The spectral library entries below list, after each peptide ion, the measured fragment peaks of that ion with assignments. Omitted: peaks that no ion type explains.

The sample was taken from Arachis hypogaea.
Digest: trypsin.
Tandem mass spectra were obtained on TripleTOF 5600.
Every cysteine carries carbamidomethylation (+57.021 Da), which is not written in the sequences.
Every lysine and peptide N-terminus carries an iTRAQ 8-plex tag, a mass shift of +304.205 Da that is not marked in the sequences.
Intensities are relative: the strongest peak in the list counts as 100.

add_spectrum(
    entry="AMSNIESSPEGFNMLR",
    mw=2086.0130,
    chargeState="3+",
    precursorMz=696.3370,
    peakList=[
    (175.119, 14, "y1"),
    (376.246, 34, "b1"),
    (507.284, 25, "b2"),
    (576.315, 7, "b3-H2O"),
    (594.319, 15, "b3"),
    (680.363, 10, "y5"),
    (690.339, 10, "y12 2+"),
    (708.357, 100, "b4"),
    (737.384, 25, "y6"),
    (821.447, 18, "b5"),
    (866.419, 22, "y7"),
    (950.491, 11, "b6"),
    (963.468, 20, "y8"),
    (1050.500, 8, "y9"),
    (1137.528, 25, "y10")
]
)
Match confidence: near certain, 99%

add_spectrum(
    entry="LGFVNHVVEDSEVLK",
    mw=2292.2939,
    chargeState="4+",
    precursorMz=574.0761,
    peakList=[
    (110.073, 25, "imm. H"),
    (305.210, 25, "intact tag"),
    (390.296, 10, "a1"),
    (418.291, 19, "b1"),
    (451.314, 100, "y1"),
    (536.310, 13, "b7 2+"),
    (564.394, 34, "y2"),
    (721.452, 10, "b4"),
    (835.504, 16, "b5"),
    (972.542, 22, "b6"),
    (1414.757, 16, "b10")
]
)
Match confidence: near certain, 99%

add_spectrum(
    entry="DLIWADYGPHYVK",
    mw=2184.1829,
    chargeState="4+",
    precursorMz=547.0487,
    peakList=[
    (110.073, 17, "imm. H"),
    (136.078, 25, "imm. Y"),
    (159.092, 37, "imm. W"),
    (235.116, 8, "PH internal"),
    (305.213, 8, "intact tag"),
    (420.240, 100, "b1"),
    (451.314, 35, "y1"),
    (505.324, 15, "a2"),
    (533.318, 55, "b2"),
    (713.454, 12, "y3"),
    (1282.667, 9, "y8"),
    (1353.709, 12, "y9")
]
)
Match confidence: near certain, 99%